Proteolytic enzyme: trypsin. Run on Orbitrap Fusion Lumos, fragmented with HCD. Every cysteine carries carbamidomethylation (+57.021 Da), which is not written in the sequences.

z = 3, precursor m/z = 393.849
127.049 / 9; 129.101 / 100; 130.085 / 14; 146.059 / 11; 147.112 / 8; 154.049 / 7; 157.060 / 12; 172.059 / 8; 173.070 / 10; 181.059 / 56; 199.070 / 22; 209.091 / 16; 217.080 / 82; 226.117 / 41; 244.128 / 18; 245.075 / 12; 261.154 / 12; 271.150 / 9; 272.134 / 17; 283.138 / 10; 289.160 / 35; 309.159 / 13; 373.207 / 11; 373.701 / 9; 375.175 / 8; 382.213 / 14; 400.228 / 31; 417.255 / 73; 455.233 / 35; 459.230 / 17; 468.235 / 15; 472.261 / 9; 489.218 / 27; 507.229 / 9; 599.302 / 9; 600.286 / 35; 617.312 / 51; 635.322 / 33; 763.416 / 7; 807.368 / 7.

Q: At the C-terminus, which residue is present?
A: Lysine [K].

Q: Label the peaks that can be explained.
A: 129.101 is y1-H2O+, 130.085 is y1-NH3+, 147.112 is y1+, 217.080 is a2+, 244.128 is y2-NH3+, 245.075 is b2+, 261.154 is y2+, 373.701 is y5-NH3++, 382.213 is y5++, 400.228 is y3-NH3+, 417.255 is y3+, 459.230 is y7-H2O++, 468.235 is y7++, 489.218 is int W[Dioxidation]RN, 617.312 is y4-H2O+, 635.322 is y4+, 763.416 is y5+

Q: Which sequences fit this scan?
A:
1. DEGDKW[Dioxidation]RNK (0.90)

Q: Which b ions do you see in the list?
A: b2.

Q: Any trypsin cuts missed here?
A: 2, located after K5 and R7.